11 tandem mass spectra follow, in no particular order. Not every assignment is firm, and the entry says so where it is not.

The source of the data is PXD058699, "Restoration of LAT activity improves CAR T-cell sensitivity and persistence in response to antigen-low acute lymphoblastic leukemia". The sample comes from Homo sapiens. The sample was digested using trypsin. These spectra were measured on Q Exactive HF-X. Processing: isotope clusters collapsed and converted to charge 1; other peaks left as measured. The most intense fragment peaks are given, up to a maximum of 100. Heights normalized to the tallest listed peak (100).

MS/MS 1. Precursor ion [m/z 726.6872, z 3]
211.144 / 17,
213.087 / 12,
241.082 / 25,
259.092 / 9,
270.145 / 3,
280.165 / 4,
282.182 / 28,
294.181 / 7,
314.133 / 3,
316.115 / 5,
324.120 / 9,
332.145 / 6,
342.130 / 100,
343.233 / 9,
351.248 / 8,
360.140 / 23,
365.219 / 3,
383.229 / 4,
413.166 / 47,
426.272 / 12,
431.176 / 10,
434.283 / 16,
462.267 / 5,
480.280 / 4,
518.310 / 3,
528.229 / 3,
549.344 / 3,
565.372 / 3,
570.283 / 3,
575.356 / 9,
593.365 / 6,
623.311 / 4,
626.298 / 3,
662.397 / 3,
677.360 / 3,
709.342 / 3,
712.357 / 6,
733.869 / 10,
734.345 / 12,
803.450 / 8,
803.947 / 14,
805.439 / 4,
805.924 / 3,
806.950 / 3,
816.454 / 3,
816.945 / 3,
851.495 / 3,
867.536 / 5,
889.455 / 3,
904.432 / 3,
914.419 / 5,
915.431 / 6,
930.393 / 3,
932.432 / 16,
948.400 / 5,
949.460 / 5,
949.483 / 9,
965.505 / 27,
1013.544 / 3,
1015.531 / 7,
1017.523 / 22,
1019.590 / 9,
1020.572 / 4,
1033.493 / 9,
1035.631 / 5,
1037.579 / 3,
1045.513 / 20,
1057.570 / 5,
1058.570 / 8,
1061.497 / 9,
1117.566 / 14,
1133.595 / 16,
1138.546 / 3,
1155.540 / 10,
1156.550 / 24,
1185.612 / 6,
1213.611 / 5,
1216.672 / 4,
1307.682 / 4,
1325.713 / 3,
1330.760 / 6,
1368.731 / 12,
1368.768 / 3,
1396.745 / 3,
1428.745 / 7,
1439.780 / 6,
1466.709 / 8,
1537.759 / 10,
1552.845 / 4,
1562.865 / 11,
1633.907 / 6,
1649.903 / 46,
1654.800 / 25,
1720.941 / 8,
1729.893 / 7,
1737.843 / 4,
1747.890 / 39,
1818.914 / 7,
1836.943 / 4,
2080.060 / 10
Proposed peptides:
- S(+79.97)ETAPLAPTIPAPAEKT(+79.97)PVK 70%
- SET(+79.97)APLAPTIPAPAEKT(+79.97)PVK 15%
These differ only in where the modification sits.
Protein's organism: Homo sapiens
Identified fragments, taking the likeliest candidate: 1654.80 -> b16, 932.43 -> y8-NH3, 1117.57 -> y10, 426.27 -> y4-H3PO4, 1061.50 -> b10, 1019.59 -> y10-H3PO4, 1033.49 -> a10, 949.48 -> y8, 343.23 -> y3, 1428.75 -> y13, 1330.76 -> y13-H3PO4, 1213.61 -> y11-NH3, 948.40 -> b9, 1737.84 -> b17-H3PO4, 851.50 -> y8-H3PO4, 930.39 -> b9-H2O, 806.95 -> y15++

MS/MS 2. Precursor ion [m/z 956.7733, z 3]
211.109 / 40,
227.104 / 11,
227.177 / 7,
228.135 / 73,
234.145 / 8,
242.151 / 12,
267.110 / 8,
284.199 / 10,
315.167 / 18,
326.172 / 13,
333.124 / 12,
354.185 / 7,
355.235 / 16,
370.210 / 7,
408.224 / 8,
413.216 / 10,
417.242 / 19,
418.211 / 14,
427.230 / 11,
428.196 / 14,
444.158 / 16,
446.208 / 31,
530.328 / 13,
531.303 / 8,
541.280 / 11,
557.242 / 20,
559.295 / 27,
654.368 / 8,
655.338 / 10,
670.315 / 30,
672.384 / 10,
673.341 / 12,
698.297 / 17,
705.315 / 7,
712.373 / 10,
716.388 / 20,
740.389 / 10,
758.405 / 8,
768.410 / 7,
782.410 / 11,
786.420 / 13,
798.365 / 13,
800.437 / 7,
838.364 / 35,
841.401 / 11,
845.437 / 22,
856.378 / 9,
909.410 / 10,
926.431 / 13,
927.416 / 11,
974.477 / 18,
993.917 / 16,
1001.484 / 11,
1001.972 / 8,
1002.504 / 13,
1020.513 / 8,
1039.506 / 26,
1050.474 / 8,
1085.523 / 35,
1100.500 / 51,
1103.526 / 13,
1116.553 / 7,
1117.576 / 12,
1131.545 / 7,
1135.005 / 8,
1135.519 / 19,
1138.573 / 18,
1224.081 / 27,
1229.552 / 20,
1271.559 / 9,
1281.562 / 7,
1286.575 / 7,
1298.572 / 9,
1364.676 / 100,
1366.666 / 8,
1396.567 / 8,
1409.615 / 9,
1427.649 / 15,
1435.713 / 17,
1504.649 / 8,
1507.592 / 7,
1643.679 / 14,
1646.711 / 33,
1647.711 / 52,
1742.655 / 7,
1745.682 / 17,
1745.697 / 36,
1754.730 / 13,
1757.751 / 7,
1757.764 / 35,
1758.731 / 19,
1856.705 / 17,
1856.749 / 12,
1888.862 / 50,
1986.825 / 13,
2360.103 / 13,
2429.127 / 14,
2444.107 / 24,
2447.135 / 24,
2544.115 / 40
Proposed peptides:
- RNT(+79.97)FVGTPFWM(+15.99)APEVIQQSAYDSK 90%
- RNTFVGT(+79.97)PFWM(+15.99)APEVIQQSAYDSK 5%
These differ only in where the modification sits.
Formula: C126H187N32O41PS | Precursor error: -0.3 ppm | Intensity explained: 24% | Protein's organism: Homo sapiens | Order not shown by the fragments: R1-V5, G6-T7, P8-F9, P13-E14, S19-D22, S23-K24
Identified fragments, taking the likeliest candidate: 1364.68 -> y12, 1100.50 -> b9, 838.36 -> b7-H2O, 670.32 -> y6, 1039.51 -> y9, 1138.57 -> y10, 698.30 -> b5, 1435.71 -> y13, 926.43 -> y8, 326.17 -> internal PEV, 798.37 -> y7, 909.41 -> y8-NH3, 856.38 -> b7, 1135.01 -> b19-NH3++, 234.15 -> y2, 1504.65 -> b12, 758.41 -> b7-H3PO4, 1286.58 -> b10, 354.19 -> b3-H3PO4, 370.21 -> internal IQQ

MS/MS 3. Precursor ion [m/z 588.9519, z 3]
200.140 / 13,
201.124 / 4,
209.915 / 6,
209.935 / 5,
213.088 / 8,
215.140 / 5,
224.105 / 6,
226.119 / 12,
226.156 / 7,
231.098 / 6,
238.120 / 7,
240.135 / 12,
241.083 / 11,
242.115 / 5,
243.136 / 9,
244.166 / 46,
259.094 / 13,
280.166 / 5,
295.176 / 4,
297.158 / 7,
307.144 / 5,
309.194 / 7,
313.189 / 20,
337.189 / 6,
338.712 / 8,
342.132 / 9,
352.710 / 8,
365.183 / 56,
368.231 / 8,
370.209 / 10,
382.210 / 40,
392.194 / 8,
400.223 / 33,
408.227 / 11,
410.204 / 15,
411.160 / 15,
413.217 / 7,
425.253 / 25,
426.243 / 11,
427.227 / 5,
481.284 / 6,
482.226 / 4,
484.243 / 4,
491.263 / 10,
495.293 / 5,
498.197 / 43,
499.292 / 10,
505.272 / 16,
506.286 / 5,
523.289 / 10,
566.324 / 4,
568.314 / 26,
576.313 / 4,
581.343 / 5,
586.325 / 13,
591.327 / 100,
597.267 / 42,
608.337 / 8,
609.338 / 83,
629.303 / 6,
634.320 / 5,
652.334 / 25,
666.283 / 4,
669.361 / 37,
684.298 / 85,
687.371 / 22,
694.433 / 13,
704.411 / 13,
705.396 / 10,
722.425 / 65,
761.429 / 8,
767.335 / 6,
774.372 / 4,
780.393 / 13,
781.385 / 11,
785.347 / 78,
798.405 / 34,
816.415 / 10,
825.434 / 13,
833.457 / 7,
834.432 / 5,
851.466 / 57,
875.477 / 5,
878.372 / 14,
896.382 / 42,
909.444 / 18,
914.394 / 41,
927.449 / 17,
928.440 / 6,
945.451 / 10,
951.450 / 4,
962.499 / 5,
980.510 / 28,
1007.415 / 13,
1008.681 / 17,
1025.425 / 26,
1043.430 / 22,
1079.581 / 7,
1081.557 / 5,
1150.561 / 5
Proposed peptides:
- KAPAGPSLEETSVSS(+79.97)PK 98%
Formula: C72H122N19O30P | Precursor error: -0.2 ppm | Intensity explained: 69% | Protein's organism: Homo sapiens | Order not shown by the fragments: K1-A2, P3-A4, P6-S7, P16-K17
Identified fragments: 591.33 -> b7-H2O, 684.30 -> y6, 609.34 -> b7, 785.35 -> y7, 722.43 -> b8, 851.47 -> b9, 244.17 -> y2, 498.20 -> y4, 597.27 -> y5, 896.38 -> y8-H2O, 914.39 -> y8, 400.22 -> y4-H3PO4, 980.51 -> b10, 1025.43 -> y9-H2O, 425.25 -> b5, 1043.43 -> y9, 687.37 -> y7-H3PO4, 313.19 -> y3-H3PO4, 505.27 -> b6-NH3, 411.16 -> y3, 410.20 -> internal PAGPS, 704.41 -> b8-H2O, 200.14 -> b2, 259.09 -> internal EE, 586.33 -> y6-H3PO4, 240.14 -> internal APA, 226.12 -> internal PAG, 408.23 -> b5-NH3, 241.08 -> internal EE-H2O, 426.24 -> b9++, 523.29 -> internal PAGPSL, 816.42 -> y8-H3PO4, 705.40 -> b8-NH3, 945.45 -> y9-H3PO4, 499.29 -> y5-H3PO4, 243.14 -> internal LE, 213.09 -> internal ET-H2O, 368.23 -> b4, 352.71 -> b8-H2O++, 833.46 -> b9-H2O, 297.16 -> internal APAG, 226.16 -> y2-H2O, 767.34 -> y7-H2O, 224.11 -> internal GPS-H2O, 231.10 -> internal ET, 834.43 -> b9-NH3, 215.14 -> internal LE-CO, 280.17 -> b3-NH3, 242.12 -> internal GPS, 962.50 -> b10-H2O, 1081.56 -> b11, 581.34 -> a7, 201.12 -> internal SL, 666.28 -> y6-H2O

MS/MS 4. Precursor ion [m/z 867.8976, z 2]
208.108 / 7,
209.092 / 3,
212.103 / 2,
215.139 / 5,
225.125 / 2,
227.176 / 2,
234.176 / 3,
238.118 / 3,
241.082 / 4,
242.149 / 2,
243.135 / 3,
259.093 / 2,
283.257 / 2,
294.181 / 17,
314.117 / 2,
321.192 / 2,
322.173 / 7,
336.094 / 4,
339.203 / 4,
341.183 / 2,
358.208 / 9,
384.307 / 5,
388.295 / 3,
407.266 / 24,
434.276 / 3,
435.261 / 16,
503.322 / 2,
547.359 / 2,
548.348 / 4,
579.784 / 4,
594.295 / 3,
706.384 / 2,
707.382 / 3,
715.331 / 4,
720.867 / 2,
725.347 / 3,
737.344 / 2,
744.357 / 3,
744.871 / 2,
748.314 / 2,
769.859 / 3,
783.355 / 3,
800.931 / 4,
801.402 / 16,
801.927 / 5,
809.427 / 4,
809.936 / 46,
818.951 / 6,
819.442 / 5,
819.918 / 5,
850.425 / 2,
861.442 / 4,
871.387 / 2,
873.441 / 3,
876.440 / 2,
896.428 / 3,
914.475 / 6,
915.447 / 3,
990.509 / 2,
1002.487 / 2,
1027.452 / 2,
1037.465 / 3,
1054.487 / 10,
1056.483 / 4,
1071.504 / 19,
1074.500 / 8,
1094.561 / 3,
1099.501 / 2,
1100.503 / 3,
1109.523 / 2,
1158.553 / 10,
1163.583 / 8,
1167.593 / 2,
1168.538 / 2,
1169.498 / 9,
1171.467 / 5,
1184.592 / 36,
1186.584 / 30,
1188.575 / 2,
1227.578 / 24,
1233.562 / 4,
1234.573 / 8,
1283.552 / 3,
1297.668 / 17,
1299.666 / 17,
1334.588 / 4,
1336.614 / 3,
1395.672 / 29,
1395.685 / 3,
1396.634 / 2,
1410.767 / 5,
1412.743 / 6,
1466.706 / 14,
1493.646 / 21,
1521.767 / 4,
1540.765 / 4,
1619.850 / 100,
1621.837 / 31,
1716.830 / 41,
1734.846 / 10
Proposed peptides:
- GIAPAS(+79.97)PM(+15.99)LGNASNPNK 99%
Formula: C69H116N21O27PS | Precursor error: -0.1 ppm | Intensity explained: 16% | Protein's organism: Homo sapiens | Order not shown by the fragments: G1-A3, A5-S6, P7-M8, L9-G10, N11-N14, P15-K17
Identified fragments: 1395.67 -> y14-H3PO4, 1227.58 -> y12-H3PO4, 1493.65 -> y14, 1466.71 -> y15-H3PO4, 1158.55 -> y11, 358.21 -> y3, 914.48 -> y9, 339.20 -> b4, 579.78 -> y11++, 1094.56 -> y11-CH4SO, 744.36 -> y7, 242.15 -> b3, 341.18 -> y3-NH3, 321.19 -> b4-H2O

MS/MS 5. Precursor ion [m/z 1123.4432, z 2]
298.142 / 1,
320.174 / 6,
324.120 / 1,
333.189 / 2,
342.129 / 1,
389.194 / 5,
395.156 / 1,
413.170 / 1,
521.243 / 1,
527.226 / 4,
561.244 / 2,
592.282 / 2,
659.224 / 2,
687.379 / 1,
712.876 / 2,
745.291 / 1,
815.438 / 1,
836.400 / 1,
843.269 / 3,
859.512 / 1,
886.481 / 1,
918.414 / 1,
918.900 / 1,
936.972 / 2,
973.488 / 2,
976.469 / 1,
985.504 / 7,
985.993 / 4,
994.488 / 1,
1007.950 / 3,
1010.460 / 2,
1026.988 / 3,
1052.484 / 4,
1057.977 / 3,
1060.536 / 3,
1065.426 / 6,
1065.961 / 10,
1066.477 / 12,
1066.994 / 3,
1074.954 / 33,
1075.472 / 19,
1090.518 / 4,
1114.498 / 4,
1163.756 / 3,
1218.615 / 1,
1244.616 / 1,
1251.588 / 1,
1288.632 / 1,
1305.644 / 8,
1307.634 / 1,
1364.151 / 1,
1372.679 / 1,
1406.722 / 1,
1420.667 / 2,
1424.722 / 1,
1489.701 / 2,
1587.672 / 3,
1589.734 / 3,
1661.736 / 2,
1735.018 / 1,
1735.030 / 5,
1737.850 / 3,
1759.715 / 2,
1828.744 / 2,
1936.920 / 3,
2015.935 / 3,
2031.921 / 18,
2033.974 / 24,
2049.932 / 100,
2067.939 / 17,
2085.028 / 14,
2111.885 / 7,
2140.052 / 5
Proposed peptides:
- RYS(+79.97)GDS(+79.97)DSSASSAQSGPLGTR 90%
Formula: C82H134N28O42P2 | Precursor error: +1.5 ppm | Intensity explained: 12% | Protein's organism: Homo sapiens | Order not shown by the fragments: R1-Y2, G4-D5, S9-A10, S15-L18, G19-R21
Identified fragments: 1305.64 -> y14, 320.17 -> b2, 389.19 -> b3-H3PO4, 1587.67 -> y16, 1060.54 -> y11, 843.27 -> b7-H3PO4, 1661.74 -> y18-H3PO4, 1420.67 -> y15, 561.24 -> b5-H3PO4, 1489.70 -> y16-H3PO4, 659.22 -> b5, 333.19 -> y3, 1759.72 -> y18, 1828.74 -> y19-H3PO4, 687.38 -> y7, 1218.62 -> y13, 815.44 -> y8, 1288.63 -> y14-NH3, 886.48 -> y9

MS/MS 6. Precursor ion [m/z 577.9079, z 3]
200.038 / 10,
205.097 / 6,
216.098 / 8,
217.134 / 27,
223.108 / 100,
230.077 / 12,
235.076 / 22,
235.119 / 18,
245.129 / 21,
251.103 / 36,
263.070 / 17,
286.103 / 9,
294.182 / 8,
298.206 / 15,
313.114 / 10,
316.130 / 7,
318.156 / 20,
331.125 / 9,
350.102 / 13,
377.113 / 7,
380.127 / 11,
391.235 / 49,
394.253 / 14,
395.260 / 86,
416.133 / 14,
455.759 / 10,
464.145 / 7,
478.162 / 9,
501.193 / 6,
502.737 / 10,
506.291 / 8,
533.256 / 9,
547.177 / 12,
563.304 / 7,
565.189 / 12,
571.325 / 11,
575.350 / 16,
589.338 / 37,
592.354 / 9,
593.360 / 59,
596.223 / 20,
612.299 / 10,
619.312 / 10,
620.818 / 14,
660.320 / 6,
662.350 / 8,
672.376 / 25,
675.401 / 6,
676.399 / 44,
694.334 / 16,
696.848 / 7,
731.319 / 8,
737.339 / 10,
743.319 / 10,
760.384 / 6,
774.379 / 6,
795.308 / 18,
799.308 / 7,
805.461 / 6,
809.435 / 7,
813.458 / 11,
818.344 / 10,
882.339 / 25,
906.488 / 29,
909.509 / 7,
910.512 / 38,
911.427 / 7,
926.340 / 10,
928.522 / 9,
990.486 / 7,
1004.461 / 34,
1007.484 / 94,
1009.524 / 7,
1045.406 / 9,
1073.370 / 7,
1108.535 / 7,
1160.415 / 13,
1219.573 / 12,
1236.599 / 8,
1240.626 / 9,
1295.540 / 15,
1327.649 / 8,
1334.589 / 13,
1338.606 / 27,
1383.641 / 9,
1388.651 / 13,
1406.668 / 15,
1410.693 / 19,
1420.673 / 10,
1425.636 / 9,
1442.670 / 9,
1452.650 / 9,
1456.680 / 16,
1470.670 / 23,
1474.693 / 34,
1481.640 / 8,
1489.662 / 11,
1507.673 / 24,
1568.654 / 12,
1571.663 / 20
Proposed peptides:
- YSM(+15.99)DNTPHT(+79.97)PTPFK 98%
Formula: C73H107N18O27PS | Precursor error: +0.4 ppm | Intensity explained: 31% | Protein's organism: Homo sapiens | Order not shown by the fragments: N5-T6, P7-T9, P10-T11, F13-K14
Identified fragments: 223.11 -> a2, 391.24 -> y3, 589.34 -> y5, 251.10 -> b2, 1004.46 -> y8, 906.49 -> y8-H3PO4, 672.38 -> y6-H3PO4, 1470.67 -> y13-H3PO4, 416.13 -> internal PHT(+79.97), 1334.59 -> y11, 350.10 -> internal SM(+15.99)D, 1568.65 -> y13, 1219.57 -> y10, 571.33 -> y5-H2O, 380.13 -> b3-H2O, 313.11 -> internal DNT-H2O, 502.74 -> y8++, 1045.41 -> b9-H3PO4, 1383.64 -> y12-H3PO4, 331.13 -> internal DNT, 478.16 -> internal M(+15.99)DNT, 1236.60 -> y11-H3PO4, 294.18 -> y2, 1481.64 -> y12, 464.15 -> internal SM(+15.99)DN, 377.11 -> internal M(+15.99)DN, 809.44 -> y7-H3PO4

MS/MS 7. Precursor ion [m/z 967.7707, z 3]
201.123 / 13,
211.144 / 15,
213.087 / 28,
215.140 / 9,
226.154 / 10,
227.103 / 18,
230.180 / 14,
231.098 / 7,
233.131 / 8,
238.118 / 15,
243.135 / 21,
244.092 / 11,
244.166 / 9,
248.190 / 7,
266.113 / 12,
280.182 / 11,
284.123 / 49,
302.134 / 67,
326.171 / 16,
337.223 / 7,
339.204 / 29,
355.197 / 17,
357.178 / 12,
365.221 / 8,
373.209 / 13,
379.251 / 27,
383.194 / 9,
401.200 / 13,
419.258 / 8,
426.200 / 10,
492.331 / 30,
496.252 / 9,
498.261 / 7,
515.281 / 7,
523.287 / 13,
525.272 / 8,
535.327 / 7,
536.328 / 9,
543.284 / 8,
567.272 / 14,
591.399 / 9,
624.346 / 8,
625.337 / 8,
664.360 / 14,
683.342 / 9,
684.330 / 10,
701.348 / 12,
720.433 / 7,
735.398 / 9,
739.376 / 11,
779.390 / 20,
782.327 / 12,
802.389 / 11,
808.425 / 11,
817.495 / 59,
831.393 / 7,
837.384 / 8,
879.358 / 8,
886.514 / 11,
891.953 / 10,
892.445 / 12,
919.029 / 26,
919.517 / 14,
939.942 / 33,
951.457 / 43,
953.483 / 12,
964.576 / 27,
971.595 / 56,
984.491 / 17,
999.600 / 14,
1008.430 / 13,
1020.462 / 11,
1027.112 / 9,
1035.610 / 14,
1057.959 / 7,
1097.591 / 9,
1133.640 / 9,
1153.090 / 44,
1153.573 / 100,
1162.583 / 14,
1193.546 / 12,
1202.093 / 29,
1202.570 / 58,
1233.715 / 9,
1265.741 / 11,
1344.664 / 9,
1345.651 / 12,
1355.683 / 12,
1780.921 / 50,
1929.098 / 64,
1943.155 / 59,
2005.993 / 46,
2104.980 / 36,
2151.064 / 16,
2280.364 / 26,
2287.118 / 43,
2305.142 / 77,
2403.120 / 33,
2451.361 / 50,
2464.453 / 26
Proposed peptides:
- ETAVPGPLGIEDIS(+79.97)PNLS(+79.97)PDDKSFSR 90%
Formula: C119H191N31O49P2 | Precursor error: +0.7 ppm | Intensity explained: 16% | Protein's organism: Homo sapiens | Order not shown by the fragments: E1-T2, G6-S18, P19-D20, S23-R26
Identified fragments: 302.13 -> b3, 284.12 -> b3-H2O, 951.46 -> y8, 2403.12 -> y22-H3PO4, 213.09 -> b2-H2O, 401.20 -> b4, 373.21 -> a4, 1020.46 -> y9-H3PO4, 739.38 -> y6, 1344.66 -> y12-H3PO4, 496.25 -> y4, 383.19 -> b4-H2O, 624.35 -> y5, 837.38 -> y7-NH3, 231.10 -> b2, 498.26 -> b5

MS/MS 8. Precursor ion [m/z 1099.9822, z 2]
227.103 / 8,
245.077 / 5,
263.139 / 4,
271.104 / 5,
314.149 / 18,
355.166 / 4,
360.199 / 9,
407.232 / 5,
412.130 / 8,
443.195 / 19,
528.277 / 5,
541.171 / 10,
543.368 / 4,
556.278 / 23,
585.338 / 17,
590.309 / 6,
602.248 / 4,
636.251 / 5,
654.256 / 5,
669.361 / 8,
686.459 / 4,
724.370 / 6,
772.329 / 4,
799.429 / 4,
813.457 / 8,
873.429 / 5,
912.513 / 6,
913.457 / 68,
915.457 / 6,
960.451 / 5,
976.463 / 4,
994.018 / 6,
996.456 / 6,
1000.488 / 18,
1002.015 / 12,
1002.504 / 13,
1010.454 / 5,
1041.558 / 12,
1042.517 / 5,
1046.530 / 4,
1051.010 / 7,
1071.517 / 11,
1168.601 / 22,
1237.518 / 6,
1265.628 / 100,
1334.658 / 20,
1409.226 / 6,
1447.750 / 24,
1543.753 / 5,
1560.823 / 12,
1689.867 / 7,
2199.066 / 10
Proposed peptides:
- S(+79.97)PFEIIS(+79.97)PPASPPEMVGQR 99%
Formula: C91H145N23O34P2S | Precursor error: -1.0 ppm | Intensity explained: 65% | Protein's organism: Homo sapiens | Order not shown by the fragments: S1-F3, I6-S7, P12-E14, M15-V16, G17-R19
Identified fragments: 1265.63 -> y12, 913.46 -> y8, 1447.75 -> y14-H3PO4, 556.28 -> b5-H3PO4, 1334.66 -> y13-H3PO4, 443.20 -> b4-H3PO4, 314.15 -> b3-H3PO4, 1000.49 -> y9, 1560.82 -> y15-H3PO4, 1071.52 -> y10, 541.17 -> b4, 360.20 -> y3, 227.10 -> internal PE, 412.13 -> b3, 669.36 -> b6-H3PO4, 1689.87 -> y16-H3PO4, 1051.01 -> p-H3PO4++, 590.31 -> y5, 724.37 -> y14-H3PO4++, 654.26 -> b5, 636.25 -> b5-H2O

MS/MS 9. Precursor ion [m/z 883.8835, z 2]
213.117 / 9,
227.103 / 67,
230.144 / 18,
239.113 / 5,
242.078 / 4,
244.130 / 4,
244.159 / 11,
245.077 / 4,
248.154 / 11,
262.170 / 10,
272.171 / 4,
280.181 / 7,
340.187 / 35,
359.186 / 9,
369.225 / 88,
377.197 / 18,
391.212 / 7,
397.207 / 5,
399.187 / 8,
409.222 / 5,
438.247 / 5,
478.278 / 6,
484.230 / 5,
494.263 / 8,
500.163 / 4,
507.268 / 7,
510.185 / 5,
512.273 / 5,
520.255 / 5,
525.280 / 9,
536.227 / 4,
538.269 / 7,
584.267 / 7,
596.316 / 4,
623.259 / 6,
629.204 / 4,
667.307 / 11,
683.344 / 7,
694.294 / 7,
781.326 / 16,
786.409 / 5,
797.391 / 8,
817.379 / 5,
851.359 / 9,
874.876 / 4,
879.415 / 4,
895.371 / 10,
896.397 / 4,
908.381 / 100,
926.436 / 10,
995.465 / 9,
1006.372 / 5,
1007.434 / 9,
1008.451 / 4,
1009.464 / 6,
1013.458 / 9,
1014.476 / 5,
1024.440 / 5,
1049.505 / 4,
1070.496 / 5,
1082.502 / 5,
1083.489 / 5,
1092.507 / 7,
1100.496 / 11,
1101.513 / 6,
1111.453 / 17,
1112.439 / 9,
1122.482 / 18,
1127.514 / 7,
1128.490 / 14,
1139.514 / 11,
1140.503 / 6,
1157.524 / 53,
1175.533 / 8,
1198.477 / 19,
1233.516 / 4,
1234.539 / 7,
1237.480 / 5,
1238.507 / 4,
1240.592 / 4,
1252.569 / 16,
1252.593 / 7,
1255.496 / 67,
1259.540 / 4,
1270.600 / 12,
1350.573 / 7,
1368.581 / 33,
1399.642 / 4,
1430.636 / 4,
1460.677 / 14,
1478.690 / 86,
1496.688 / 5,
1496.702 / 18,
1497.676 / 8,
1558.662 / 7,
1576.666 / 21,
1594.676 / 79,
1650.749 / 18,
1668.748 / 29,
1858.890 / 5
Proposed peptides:
- ATPELGSSENSASS(+79.97)PPR 98%
Formula: C68H112N21O32P | Precursor error: +0.3 ppm | Intensity explained: 49% | Protein's organism: Homo sapiens | Order not shown by the fragments: A1-T2, P3-E4, S8-E9, P16-R17
Identified fragments: 369.23 -> y3, 1594.68 -> y15, 227.10 -> internal PE, 1255.50 -> y12, 1157.52 -> y12-H3PO4, 340.19 -> internal PEL, 1368.58 -> y13, 1576.67 -> y15-H2O, 1198.48 -> y11, 1496.70 -> y15-H3PO4, 1111.45 -> y10, 781.33 -> y7, 1270.60 -> y13-H3PO4, 1100.50 -> y11-H3PO4, 926.44 -> y9-H3PO4, 895.37 -> y8, 525.28 -> y5-H3PO4, 1013.46 -> y10-H3PO4, 399.19 -> b4, 494.26 -> b5-H2O, 797.39 -> y8-H3PO4, 1350.57 -> y13-H2O, 683.34 -> y7-H3PO4, 694.29 -> y6, 623.26 -> y5, 1237.48 -> y12-H2O, 438.25 -> y4-H3PO4, 512.27 -> b5, 397.21 -> internal PELG, 1399.64 -> y14-H3PO4, 272.17 -> y2, 874.88 -> p-H2O++, 596.32 -> y6-H3PO4, 536.23 -> y4

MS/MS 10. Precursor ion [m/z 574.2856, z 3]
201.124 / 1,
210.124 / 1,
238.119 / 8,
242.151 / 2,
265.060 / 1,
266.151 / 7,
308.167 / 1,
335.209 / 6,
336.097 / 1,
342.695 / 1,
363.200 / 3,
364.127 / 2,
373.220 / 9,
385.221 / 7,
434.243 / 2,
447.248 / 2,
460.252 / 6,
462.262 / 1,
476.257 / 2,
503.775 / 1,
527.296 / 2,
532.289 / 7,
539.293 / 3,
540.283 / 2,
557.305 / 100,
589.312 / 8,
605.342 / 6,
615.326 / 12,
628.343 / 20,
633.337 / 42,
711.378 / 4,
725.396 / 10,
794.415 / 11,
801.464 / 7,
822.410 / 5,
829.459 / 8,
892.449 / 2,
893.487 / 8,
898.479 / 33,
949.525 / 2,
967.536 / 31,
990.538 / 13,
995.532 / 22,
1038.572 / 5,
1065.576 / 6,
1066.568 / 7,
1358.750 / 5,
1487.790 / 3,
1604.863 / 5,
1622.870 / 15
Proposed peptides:
- RIDFTPVS(+79.97)PAPSPTR 99%
Formula: C73H118N21O25P | Precursor error: +0.3 ppm | Intensity explained: 75% | Protein's organism: Homo sapiens | Order not shown by the fragments: R1-D3, P6-V7, P13-R15
Identified fragments: 557.31 -> y5, 633.34 -> b5, 898.48 -> b8-H3PO4, 995.53 -> b9-H3PO4, 628.34 -> y6, 990.54 -> y10-H3PO4, 615.33 -> b5-H2O, 794.42 -> y8-H3PO4, 725.40 -> y7, 373.22 -> y3, 893.49 -> y9-H3PO4, 829.46 -> b7, 266.15 -> internal PAP, 385.22 -> b3, 1066.57 -> b10-H3PO4, 532.29 -> b4, 801.46 -> a7, 460.25 -> y4, 605.34 -> a5, 363.20 -> y7++, 539.29 -> y5-H2O, 447.25 -> y9-H3PO4++, 364.13 -> internal PVS(+79.97), 540.28 -> y5-NH3, 308.17 -> b5-H2O++, 336.10 -> internal S(+79.97)PA, 265.06 -> internal S(+79.97)P

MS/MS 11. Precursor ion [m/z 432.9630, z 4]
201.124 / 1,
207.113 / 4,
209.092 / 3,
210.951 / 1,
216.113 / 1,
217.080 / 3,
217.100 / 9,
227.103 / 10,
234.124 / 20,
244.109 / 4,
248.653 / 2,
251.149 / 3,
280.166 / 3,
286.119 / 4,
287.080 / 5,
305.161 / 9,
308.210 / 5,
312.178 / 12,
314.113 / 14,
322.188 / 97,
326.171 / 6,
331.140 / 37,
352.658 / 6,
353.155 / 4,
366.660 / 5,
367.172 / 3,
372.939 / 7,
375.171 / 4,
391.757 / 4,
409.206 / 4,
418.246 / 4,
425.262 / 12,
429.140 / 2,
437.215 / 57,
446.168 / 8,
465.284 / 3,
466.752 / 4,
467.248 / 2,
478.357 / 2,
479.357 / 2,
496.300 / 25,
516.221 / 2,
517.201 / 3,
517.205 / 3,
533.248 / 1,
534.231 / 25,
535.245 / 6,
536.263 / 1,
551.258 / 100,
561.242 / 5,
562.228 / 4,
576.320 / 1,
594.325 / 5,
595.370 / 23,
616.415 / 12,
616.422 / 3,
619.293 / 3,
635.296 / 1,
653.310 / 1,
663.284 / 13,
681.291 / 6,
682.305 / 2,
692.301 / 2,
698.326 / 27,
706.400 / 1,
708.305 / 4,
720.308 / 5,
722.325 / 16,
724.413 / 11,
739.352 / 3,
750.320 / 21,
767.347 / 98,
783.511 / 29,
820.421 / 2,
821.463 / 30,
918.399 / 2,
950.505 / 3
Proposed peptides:
- DTGKT(+79.97)PVEPEVAIHR 85%
Formula: C71H118N21O27P | Precursor error: -0.8 ppm | Intensity explained: 15% | Protein's organism: Homo sapiens | Order not shown by the fragments: D1-T2, G3-V7, H14-R15
Identified fragments: 821.46 -> y7, 496.30 -> y4, 595.37 -> y5, 425.26 -> y3, 312.18 -> y2, 724.41 -> y6, 466.75 -> y8-H2O++, 950.51 -> y8, 217.08 -> b2, 248.65 -> y4++, 467.25 -> y8-NH3++, 706.40 -> y6-H2O